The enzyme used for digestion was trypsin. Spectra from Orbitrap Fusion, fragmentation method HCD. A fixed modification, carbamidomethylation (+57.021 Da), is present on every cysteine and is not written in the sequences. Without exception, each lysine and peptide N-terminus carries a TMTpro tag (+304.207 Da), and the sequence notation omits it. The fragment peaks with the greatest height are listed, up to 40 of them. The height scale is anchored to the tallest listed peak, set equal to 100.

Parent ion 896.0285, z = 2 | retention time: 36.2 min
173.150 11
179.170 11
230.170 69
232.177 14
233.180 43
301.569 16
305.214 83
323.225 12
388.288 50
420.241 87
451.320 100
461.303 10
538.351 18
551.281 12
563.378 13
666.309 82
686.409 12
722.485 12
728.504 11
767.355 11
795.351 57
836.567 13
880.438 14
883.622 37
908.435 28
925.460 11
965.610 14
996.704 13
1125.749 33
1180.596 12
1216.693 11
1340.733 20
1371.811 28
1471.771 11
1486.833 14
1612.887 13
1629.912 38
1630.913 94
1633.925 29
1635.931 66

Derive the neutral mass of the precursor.
1790.042 Da, i.e. (m/z − 1.00728) × 2.

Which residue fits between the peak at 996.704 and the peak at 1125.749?
A difference of 129.045 is observed; it matches glutamate (E), residue mass 129.043.

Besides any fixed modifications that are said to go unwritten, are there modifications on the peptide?
The answer is no.

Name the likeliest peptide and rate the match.
DMDELKK (confident)

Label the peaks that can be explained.
ion	m/z
tag ion	305.214
b1	420.241
y1	451.320
b2	551.281
y4++	563.378
b3	666.309
y6++	686.409
a4	767.355
b4	795.351
a5	880.438
y2	883.622
b5	908.435
y3	996.704
y4	1125.749
b6	1340.733
y6	1371.811

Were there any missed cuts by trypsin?
1 left uncut: after K6.

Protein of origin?
Sodium/potassium-transporting ATPase subunit alpha-1 (Atp1a1, P06685), residues 31 to 37.

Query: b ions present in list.
b1, b2, b3, b4, b5 and b6.

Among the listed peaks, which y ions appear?
y1, y2, y3, y4 and y6.